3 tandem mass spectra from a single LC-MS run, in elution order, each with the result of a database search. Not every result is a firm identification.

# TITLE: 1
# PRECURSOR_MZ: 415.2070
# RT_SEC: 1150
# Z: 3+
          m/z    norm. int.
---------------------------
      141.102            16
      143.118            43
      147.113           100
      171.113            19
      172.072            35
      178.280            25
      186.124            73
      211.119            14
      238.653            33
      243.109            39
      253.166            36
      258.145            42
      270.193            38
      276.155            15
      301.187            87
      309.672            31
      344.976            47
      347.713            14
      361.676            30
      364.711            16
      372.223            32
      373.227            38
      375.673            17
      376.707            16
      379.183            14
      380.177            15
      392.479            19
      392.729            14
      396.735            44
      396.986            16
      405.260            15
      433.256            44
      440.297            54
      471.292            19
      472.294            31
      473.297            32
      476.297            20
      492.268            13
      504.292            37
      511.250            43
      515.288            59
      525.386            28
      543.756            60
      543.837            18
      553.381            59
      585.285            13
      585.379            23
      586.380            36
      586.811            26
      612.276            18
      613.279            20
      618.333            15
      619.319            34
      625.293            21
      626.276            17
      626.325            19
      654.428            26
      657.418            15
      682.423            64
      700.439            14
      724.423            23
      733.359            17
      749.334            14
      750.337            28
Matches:
  LRYANN(deam)SNYK (0.90)
  LRYAN(deam)NSNYK (0.10)
Chemical formula: C54H82N16O18; Monoisotopic mass: 1242.5993 Da; Precursor error: -0.1 ppm; Cleavages seen: 6 of 9
Labelled peaks (top candidate):
* 147.11 = y1
* 511.25 = y4
* 626.28 = y5
* 270.19 = b2
* 433.26 = b3
* 504.29 = b4
* 618.33 = b5
* 309.67 = b5²⁺
* 733.36 = b6
* 253.17 = b2-NH3
* 405.26 = a3
* 476.30 = a4

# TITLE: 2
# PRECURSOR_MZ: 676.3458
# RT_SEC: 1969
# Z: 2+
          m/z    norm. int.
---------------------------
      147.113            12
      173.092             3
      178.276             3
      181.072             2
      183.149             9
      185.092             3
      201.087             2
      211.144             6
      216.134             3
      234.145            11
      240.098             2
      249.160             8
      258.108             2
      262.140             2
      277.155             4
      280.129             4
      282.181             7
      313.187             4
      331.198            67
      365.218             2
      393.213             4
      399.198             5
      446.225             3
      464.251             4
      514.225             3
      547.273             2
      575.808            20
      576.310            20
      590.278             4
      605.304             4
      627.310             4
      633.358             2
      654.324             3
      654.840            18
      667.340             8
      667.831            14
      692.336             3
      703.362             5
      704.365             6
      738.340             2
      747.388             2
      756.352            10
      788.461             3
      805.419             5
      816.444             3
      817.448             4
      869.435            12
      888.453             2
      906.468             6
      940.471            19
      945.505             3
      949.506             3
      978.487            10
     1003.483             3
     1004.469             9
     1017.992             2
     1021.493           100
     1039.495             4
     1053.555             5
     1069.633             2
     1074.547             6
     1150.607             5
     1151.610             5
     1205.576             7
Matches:
  (carb)-IRYESLTDPSK (0.80)
  anything else (0.20)
Labelled peaks:
* 147.11 = y1
* 234.15 = y2
* 331.20 = y3
* 446.23 = y4
* 547.27 = y5
* 747.39 = y7
* 1039.50 = y9
* 605.30 = b4
* 692.34 = b5
* 805.42 = b6
* 906.47 = b7
* 1021.49 = b8
* 1205.58 = b10
* 216.13 = y2-H2O
* 313.19 = y3-H2O
* 888.45 = b7-H2O
* 1003.48 = b8-H2O
* 1004.47 = b8-NH3
* 667.34 = parent-H2O²⁺
* 667.83 = parent-NH3²⁺
* 185.09 = internal PS

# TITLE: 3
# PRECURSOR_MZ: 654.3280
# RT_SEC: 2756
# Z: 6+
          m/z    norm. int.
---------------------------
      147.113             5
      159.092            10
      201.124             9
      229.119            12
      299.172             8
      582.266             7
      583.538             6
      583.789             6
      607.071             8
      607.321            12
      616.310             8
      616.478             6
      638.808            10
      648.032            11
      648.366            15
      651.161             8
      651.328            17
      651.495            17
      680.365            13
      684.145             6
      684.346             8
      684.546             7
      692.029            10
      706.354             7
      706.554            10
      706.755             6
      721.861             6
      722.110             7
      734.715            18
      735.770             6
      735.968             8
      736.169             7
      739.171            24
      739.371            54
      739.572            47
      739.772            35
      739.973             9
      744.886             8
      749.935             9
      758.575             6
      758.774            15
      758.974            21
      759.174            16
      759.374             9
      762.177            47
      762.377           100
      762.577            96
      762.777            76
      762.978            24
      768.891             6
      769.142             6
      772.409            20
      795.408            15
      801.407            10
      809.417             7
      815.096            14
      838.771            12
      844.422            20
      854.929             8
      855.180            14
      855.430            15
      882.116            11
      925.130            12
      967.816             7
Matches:
  IDFQHAHGLQELEFIRGHSDTEAARLC(cam)VDQWLK selected as M+1 (0.90)
Chemical formula: C173H263N51O52S; Monoisotopic mass: 3918.9224 Da; Cleavages seen: 11 of 32; From protein: E3 SUMO-protein ligase ZNF451 (ZNF451, Q9Y4E5)
Labelled peaks:
* 147.11 = y1
* 680.37 = y11²⁺
* 744.89 = y12²⁺
* 795.41 = y13²⁺
* 801.41 = y20³⁺
* 844.42 = y21³⁺
* 882.12 = y22³⁺
* 925.13 = y23³⁺
* 967.82 = y24³⁺
* 229.12 = b2
* 638.81 = b11²⁺
* 739.37 = b19³⁺
* 201.12 = a2
* 651.16 = parent-H2O⁶⁺
* 651.33 = parent-NH3⁶⁺
* 299.17 = internal GLQ
* 159.09 = W immonium
* 651.50 = parent-NH3⁶⁺ isotope

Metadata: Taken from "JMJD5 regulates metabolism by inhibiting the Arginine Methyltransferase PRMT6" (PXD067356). Organisms in this study: Homo sapiens and Mus musculus. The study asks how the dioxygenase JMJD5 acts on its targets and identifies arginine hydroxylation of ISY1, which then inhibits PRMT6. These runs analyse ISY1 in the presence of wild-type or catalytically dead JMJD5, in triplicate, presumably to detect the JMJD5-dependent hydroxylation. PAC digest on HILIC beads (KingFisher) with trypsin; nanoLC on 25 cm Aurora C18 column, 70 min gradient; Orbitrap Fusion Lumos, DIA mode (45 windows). Experimental condition: genotype: JMJD5 catalytically dead mutant. Proteolysis was carried out with trypsin. Instrument: Orbitrap Fusion Lumos, HCD.